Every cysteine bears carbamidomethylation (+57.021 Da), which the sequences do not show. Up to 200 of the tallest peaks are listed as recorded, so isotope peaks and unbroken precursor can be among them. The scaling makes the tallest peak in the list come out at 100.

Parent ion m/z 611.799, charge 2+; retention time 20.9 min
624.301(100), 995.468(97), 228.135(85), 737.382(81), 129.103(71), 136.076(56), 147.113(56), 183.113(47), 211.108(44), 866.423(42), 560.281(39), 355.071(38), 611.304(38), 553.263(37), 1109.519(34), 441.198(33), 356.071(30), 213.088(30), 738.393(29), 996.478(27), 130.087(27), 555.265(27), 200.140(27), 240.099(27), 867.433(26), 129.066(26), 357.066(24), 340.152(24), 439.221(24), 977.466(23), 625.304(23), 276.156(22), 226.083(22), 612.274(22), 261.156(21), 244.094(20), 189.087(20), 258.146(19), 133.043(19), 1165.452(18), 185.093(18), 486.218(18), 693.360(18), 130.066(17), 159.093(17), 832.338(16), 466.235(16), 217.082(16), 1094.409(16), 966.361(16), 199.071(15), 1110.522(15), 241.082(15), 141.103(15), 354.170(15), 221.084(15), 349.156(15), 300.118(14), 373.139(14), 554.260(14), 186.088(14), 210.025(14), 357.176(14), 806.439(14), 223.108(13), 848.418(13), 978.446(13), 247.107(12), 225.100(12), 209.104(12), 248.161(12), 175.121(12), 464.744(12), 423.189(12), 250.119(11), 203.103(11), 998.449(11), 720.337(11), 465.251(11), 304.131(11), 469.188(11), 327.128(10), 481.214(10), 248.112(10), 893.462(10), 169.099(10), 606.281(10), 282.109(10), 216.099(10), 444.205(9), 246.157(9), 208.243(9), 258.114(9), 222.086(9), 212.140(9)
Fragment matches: 129.103 y1-H2O+, 130.087 y1-NH3+, 136.076 imm. Y, 147.113 y1+, 186.088 int. AN, 200.140 a2+, 211.108 b2-NH3+, 216.099 int. NE-CO, 226.083 int. NE-H2O, 228.135 b2+, 244.094 int. NE, 258.146 y2-H2O+, 276.156 y2+, 340.152 b3-NH3+, 357.176 b3+, 373.139 int. NEE, 439.221 y3+, 469.188 b4-NH3+, 486.218 b4+, 553.263 y4+, 555.265 y9++, 606.281 y5-H2O+, 624.301 y5+, 625.304 y5+ M+1, 737.382 y6+, 848.418 y7-H2O+, 866.423 y7+, 867.433 y7+ M+1, 977.466 y8-H2O+, 978.446 y8-NH3+, 995.468 y8+, 996.478 y8+ M+1, 1109.519 y9+, 1110.522 y9+ M+1
Leading candidate: LNEEIANYEK - highly likely
Modified residues: none
Chemical formula: C53H83N13O20
Explained intensity: 52%
Backbone bonds with an ion: 9 of 9
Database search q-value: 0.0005
Order not fixed by the main ion series: none

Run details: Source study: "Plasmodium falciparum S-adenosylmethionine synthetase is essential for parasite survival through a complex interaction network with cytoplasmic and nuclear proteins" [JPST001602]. Experimental condition: organism: Plasmodium falciparum; strain: NF54; extract: streptavidin pull-down of biotinylated proteins; method: nanoLC-MS/MS Orbitrap Exploris 480 DDA positive mode. The digesting enzyme was trypsin. Precursor fragmentation: HCD.